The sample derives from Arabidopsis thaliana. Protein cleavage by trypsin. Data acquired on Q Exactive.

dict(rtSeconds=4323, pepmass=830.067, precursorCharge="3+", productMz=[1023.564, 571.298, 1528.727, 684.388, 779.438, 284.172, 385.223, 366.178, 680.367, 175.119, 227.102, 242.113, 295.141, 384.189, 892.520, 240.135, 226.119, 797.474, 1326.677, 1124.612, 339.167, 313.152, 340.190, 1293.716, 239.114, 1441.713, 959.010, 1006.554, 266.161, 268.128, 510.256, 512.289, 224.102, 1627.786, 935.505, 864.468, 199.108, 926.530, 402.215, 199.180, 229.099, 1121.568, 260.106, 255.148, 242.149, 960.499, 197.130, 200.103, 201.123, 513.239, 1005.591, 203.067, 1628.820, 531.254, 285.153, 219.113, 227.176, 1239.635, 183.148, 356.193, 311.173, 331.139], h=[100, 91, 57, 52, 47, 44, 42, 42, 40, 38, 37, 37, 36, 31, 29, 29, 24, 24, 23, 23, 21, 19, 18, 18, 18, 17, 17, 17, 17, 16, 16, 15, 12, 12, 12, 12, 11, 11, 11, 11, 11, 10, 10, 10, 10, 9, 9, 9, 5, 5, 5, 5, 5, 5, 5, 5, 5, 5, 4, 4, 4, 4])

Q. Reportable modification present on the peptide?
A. Negative.

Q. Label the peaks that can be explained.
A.
* 284.17 = y2 +HK
* 385.22 = y3 +T
* 571.30 = y4 +W
* 684.39 = y5 +I
* 797.47 = y6 +I
* 1023.56 = y8 +PE
* 512.29 = y8(2+)
* 1124.61 = y9 +T
* 1239.64 = y10 +D
* 1326.68 = y11 +S
* 1441.71 = y12 +D
* 1528.73 = y13 +S
* 1627.79 = y14 +V
* 242.11 = b3 +SGP
* 313.15 = b4 +A
* 384.19 = b5 +A
* 531.25 = b6 +F
* 266.16 = y2-H2O
* 1006.55 = y8-NH3
* 224.10 = b3-H2O
* 295.14 = b4-H2O
* 366.18 = b5-H2O
* 513.24 = b6-H2O
* 356.19 = a5
* 199.11 = internal-TP
* 199.18 = internal-II-CO
* 200.10 = internal-AAG
* 203.07 = internal-SD
* 219.11 = internal-AF
* 226.12 = internal-GPA
* 227.10 = internal-PE
* 227.18 = internal-II
* 239.11 = internal-TH
* 240.14 = internal-PAA
* 260.11 = internal-AGM
* 340.19 = internal-PEI

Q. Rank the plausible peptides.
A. SGPAAFAAGMVSDSDTPEIIWTHK
Conf.: high, 99%

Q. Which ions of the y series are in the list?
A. y2, y3, y4, y5, y6, y8, y9, y10, y11, y12, y13 and y14.

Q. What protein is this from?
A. DnaJ homolog subfamily C GRV2 (GRV2, F4IVL6), residues 1380 to 1403; number of other genes with the same peptide: 4.